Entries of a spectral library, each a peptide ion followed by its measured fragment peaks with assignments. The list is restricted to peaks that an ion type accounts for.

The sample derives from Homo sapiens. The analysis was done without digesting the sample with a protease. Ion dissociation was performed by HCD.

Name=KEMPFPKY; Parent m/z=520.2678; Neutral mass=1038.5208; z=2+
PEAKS
mass=120.08;height=51 = imm F
mass=136.08;height=73 = imm Y
mass=182.08;height=22 = y(1)
mass=240.13;height=39 = b(2)-H2O
mass=241.12;height=20 = b(2)-NH3
mass=258.14;height=20 = b(2)
mass=310.18;height=28 = y(2)
mass=371.18;height=20 = b(3)-H2O
mass=389.19;height=21 = b(3)
mass=407.23;height=100 = y(3)
mass=511.75;height=24 = precursor-NH3++
mass=605.31;height=24 = a(5)
mass=616.29;height=24 = b(5)-NH3
mass=633.32;height=78 = b(5)
mass=651.35;height=48 = y(5)
mass=782.39;height=23 = y(6)
mass=911.43;height=26 = y(7)
END
Estimated probability: 0.99

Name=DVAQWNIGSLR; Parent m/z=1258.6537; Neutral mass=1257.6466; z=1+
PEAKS
mass=159.09;height=4 = imm W
mass=175.12;height=33 = y(1)
mass=187.11;height=5 = a(2)
mass=200.10;height=10 = internal AQ
mass=215.10;height=13 = b(2)
mass=286.14;height=8 = b(3)
mass=301.13;height=6 = internal WN
mass=414.20;height=22 = b(4)
mass=429.19;height=5 = internal QWN
mass=432.26;height=10 = y(4)
mass=500.23;height=5 = internal AQWN
mass=528.32;height=7 = y(5)-NH3
mass=545.34;height=7 = y(5)
mass=572.28;height=6 = a(5)
mass=600.28;height=14 = b(5)
mass=642.36;height=15 = y(6)-NH3
mass=659.39;height=6 = y(6)
mass=714.32;height=12 = b(6)
mass=827.41;height=11 = b(7)
mass=828.44;height=9 = y(7)-NH3
mass=845.47;height=8 = y(7)
mass=1143.63;height=100 = y(10)
mass=1240.64;height=34 = precursor-H2O
END
Estimated probability: 0.99